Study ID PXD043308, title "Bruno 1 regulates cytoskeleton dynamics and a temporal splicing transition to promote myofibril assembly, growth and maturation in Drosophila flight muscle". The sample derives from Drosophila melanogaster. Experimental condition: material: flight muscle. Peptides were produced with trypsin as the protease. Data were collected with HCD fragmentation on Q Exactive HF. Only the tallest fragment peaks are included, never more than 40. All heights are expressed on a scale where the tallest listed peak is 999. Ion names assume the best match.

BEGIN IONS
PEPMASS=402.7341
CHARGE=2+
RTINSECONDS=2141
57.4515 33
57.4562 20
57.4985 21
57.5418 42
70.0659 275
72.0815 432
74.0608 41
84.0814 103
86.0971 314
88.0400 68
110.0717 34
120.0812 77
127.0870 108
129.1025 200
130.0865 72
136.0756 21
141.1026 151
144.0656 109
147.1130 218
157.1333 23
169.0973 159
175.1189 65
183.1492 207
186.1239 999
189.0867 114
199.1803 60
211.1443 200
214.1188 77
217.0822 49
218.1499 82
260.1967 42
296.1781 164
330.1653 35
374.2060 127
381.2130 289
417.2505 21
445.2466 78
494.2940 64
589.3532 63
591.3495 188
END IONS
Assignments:
147.1130	y(1)
218.1499	y(2)
381.2130	y(3)
494.2940	y(4)
591.3495	y(5)
296.1781	y(5) 2+
214.1188	b(2)
129.1025	y(1)-H2O
130.0865	y(1)-NH3
186.1239	a(2)
183.1492	int PI-CO
211.1443	int PI
374.2060	int PIY
445.2466	int PIYA
70.0659	Imm-P
72.0815	Imm-V
84.0814	Imm-K-NH3
86.0971	Imm-L/I
136.0756	Imm-Y
Proposed peptide: NVPIYAK, probability 99%
Modified residues: none | Monoisotopic mass: 803.4541 Da | Mass error: -0.6 ppm | Share of listed intensity explained: 76% | Bond coverage: 5 of 6 | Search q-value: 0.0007 | Order taken from the database: N1-V2